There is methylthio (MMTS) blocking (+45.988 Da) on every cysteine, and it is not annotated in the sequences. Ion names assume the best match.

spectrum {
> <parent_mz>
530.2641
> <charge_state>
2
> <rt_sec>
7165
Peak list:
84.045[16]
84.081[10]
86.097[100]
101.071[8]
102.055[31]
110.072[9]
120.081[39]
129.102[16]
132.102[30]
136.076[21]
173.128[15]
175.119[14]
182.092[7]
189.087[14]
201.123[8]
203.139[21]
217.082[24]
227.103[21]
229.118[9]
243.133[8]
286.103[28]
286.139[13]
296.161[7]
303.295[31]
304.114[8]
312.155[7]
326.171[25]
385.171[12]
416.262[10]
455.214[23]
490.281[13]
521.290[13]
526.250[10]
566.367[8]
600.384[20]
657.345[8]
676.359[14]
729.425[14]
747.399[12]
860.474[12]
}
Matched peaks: 84.045 is E-H2O immonium, 86.097 is L/I immonium, 102.055 is E immonium, 132.102 is y1, 189.087 is a2, 203.139 is y2, 217.082 is b2, 286.103 is b3-H2O, 304.114 is b3, 326.171 is internal VPE, 385.171 is b4-H2O, 455.214 is internal PEVE, 526.250 is internal PEVEA, 657.345 is y6
Suggested sequence: SESVPEVEAL (high, 99%)
Chemical formula: C45H74N10O19
Theoretical neutral mass: 1058.5132 Da
Intensity explained: 49%
Bonds covered: 5 of 9
Taxon: Mus musculus
Neutral mass: 1058.514 Da

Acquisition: Species of origin: Mus musculus. Anti-FLAG M2 co-immunoprecipitation from nuclear extracts of Tbl1x-3xFlag trophoblast stem cells; on-bead trypsin/LysC digestion; nano RSLC coupled to Orbitrap Fusion Lumos or Q Exactive HF. Sample conditions: strain: TSGFP trophoblast stem cell line; material: trophoblast stem cells; genotype: Tbl1x-3xFlag overexpression; treatment: PD0325901; dose: 3 µM; extract: anti-FLAG co-immunoprecipitation of nuclear extract, on-bead digest; method: Q Exactive HF. Peptides were produced with trypsin as the protease. MS/MS fragmentation: HCD.